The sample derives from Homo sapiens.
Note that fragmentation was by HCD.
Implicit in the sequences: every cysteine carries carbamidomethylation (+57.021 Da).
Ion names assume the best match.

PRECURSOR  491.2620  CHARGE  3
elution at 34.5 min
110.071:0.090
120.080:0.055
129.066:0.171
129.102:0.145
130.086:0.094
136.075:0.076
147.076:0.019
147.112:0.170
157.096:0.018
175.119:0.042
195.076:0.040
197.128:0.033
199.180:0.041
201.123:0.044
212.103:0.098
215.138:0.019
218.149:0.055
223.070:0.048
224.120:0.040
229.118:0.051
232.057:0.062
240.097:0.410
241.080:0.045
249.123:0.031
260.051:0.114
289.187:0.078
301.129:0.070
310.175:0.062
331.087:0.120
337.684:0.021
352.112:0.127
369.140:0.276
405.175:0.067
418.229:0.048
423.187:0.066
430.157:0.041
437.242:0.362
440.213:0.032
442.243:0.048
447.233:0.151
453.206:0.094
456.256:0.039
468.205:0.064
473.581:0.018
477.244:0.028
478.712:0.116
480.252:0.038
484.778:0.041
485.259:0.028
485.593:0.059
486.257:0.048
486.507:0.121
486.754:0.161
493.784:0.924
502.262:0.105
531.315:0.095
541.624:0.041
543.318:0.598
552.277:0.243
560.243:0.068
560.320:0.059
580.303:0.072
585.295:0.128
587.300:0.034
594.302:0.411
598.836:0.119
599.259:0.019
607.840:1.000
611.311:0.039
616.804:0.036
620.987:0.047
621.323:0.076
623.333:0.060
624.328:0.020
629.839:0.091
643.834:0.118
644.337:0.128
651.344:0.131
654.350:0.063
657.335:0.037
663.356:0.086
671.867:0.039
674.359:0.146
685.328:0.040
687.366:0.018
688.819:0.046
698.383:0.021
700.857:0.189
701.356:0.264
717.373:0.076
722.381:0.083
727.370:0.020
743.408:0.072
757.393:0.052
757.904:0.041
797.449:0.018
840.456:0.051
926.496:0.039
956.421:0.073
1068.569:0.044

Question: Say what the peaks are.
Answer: y1 (147.112); y2 (218.149); y3 (289.187); y4 (418.229); y5 (531.315); y7 (717.373); y8++ (437.242); y9++ (493.784); y10++ (543.318); y11++ (607.840); y12++ (671.867); y1-H2O (129.102); y1-NH3 (130.086); y2-NH3 (201.123); y9-H2O++ (484.778); y11-H2O++ (598.836); y12-NH3++ (663.356); b2-H2O (240.097); b2-NH3 (241.080); b3-H2O (369.140); b4-H2O (468.205); precursor-H2O+++ (485.259); internal-EV (229.118); internal-LRGE (456.256)

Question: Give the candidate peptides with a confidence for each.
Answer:
#1 EQEVLRGELEAAK	99%

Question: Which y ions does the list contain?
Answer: y1, y2, y3, y4, y5, y7, y8, y9, y10, y11 and y12.

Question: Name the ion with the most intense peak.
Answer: The peak at m/z 607.840 comes from y11++, that is, the last 11 residues (EVLRGELEAAK), charge 2+.

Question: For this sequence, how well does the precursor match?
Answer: Error in ppm: -2.5 (calculated m/z 491.2632).

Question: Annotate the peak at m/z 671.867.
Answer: m/z 671.867 represents y12++, namely the last 12 residues (QEVLRGELEAAK), charge 2+.